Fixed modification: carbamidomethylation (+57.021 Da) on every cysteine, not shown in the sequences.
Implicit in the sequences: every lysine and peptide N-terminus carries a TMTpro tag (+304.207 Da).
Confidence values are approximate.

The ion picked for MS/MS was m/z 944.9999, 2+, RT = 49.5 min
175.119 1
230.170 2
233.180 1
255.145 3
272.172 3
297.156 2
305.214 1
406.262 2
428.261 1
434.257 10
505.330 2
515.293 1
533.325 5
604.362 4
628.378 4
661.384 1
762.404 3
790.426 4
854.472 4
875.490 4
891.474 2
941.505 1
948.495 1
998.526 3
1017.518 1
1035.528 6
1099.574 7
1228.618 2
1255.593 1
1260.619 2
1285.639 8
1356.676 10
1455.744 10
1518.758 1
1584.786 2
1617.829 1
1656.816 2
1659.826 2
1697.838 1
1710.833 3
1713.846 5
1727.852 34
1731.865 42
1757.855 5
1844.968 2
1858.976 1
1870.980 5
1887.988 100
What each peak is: y1 +R (175.119), y2 +P (272.172), y4 +GV (428.261), y5 +S (515.293), y6 +L (628.378), y8 +PE (854.472), y9 +S (941.505), y10 +G (998.526), y11 +T (1099.574), y12 +E (1228.618), y13 +G (1285.639), y14 +A (1356.676), y15 +V (1455.744), b1 +E (434.257), b2 +V (533.325), b3 +A (604.362), b4 +G (661.384), b5 +E (790.426), b6 +T (891.474), b7 +G (948.495), b8 +S (1035.528), b13 (1518.758), b14 +V (1617.829), y2-NH3 (255.145), b8-H2O (1017.518), a1 (406.262), a2 (505.330), whole tag (305.214)
Peptide candidates:
* EVAGETGSPELSGVPR	0.99
Modifications: only the fixed ones | Monoisotopic mass: 1887.9863 Da | Mass error: -0.5 ppm | Share of listed intensity explained: 32% | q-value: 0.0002 | From protein: Brevican core protein (Bcan, A6J642) | Protein's organism: Rattus norvegicus | Observed mass: 1887.985 Da | Stretches of unproven order: P9-E10

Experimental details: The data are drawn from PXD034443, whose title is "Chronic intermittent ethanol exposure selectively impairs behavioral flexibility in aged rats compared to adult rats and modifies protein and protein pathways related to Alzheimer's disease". Sample species: Rattus norvegicus. The sample: material: hippocampus; time: aged (70 weeks old at start); tmt mix: ethanol gavage and water gavage rats; fraction: 8. The protein sample was treated with trypsin for digestion. Mass spectrometer used: Q Exactive HF.